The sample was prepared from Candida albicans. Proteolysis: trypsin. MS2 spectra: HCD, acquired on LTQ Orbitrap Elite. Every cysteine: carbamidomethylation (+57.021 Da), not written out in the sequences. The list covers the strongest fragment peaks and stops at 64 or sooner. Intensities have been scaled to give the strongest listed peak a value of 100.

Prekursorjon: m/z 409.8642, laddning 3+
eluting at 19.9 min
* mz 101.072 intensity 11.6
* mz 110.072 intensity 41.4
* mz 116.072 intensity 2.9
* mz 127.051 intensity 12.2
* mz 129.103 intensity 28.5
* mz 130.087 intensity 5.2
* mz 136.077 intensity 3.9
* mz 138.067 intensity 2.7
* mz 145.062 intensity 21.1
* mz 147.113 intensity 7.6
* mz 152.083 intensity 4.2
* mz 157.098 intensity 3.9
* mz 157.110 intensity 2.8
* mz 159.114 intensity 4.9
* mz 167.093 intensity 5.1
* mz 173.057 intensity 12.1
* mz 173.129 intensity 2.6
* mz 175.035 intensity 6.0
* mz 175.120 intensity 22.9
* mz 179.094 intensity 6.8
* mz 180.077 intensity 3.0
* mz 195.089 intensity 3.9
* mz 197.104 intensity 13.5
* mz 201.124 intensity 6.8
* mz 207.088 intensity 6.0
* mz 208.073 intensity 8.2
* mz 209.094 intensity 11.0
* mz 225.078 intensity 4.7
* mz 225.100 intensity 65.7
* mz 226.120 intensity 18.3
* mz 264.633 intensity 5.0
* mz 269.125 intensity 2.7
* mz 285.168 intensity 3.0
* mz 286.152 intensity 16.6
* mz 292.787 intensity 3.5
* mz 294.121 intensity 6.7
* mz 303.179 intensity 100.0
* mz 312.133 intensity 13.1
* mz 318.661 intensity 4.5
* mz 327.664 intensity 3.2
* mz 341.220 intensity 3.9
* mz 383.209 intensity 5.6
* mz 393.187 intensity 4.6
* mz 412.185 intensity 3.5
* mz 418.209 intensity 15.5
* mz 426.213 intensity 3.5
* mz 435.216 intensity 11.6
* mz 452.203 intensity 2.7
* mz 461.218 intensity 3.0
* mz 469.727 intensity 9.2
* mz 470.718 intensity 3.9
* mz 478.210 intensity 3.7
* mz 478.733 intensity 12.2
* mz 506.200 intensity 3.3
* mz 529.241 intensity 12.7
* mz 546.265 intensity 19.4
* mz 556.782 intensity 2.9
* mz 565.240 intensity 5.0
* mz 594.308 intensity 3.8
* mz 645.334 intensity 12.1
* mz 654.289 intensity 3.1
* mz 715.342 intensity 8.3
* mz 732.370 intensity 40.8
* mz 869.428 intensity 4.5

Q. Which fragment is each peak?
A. imm Q at 101.072 | imm H at 110.072 | int(GV-28) at 129.103 | a2 at 145.062 | int(GV) at 157.098 | y1-18 at 157.110 | b2 at 173.057 | y1 at 175.120 | int(SH-28) at 197.104 | int(SH-18) at 207.088 | int(SH) at 225.100 | y4-18^2 at 264.633 | y2-18 at 285.168 | y2-17 at 286.152 | int(SHS-18) at 294.121 | y2 at 303.179 | int(SHS) at 312.133 | y3 at 418.209 | y7-18^2 at 426.213 | y7^2 at 435.216 | y8-18^2 at 469.727 | b5-18 at 478.210 | y8^2 at 478.733 | y4-17 at 529.241 | y4 at 546.265 | y10^2 at 556.782 | b6-18 at 565.240 | y5 at 645.334 | y6-17 at 715.342 | y6 at 732.370 | y7 at 869.428

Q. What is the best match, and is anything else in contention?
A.
1. DGVSHSVQDQR | 0.99

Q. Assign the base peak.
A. It is y2 at m/z 303.179: the last 2 residues (QR), charge 1+.